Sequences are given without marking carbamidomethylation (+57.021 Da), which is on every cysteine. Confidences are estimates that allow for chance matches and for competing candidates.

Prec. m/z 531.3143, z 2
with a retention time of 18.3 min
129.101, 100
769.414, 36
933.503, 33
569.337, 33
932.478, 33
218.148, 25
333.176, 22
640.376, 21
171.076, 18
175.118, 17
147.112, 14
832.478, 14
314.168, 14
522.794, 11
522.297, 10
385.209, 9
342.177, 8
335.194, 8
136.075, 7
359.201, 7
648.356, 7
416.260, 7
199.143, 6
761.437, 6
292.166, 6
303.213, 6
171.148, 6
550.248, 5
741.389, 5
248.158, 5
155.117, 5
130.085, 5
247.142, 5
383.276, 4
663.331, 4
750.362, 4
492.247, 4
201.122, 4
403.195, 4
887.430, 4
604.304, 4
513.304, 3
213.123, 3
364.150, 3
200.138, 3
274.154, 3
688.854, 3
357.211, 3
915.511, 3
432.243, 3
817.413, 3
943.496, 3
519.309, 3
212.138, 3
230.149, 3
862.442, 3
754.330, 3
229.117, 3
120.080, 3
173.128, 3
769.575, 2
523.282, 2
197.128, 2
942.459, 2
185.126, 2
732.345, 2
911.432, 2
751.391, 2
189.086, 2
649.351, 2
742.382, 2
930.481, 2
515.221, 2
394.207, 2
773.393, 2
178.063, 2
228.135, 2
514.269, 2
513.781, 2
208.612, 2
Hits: {"KTAIEAISTK": 0.90}
Monoisotopic mass: 1060.6128 Da
Precursor mass error: +1.2 ppm
Share of listed intensity explained: 29%
Bond coverage: 7 of 9
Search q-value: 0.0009
From protein: Oligomycin sensitivity conferral protein (atp-3, Q7JNG1)
Taxon: Caenorhabditis elegans
Assignments:
147.112  y1 +K
248.158  y2 +T
335.194  y3 +S
519.309  y5 +AI
648.356  y6 +E
761.437  y7 +I
832.478  y8 +A
230.149  b2 +KT
915.511  b9
129.101  y1-H2O
130.085  y1-NH3
212.138  b2-H2O
213.123  b2-NH3
522.794  p-NH3++

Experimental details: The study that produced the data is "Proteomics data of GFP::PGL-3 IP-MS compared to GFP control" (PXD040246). Species sampled: Caenorhabditis elegans. Immunoprecipitation-mass spectrometry was used to identify protein components of PGL granules in heat-stressed Caenorhabditis elegans embryos. GFP::PGL-3 was pulled down with GFP-Trap beads from extracts of embryos grown at 26 °C and compared with a GFP-only control pull-down. enzyme=trypsin. Run on Orbitrap Exploris 480, fragmented with HCD.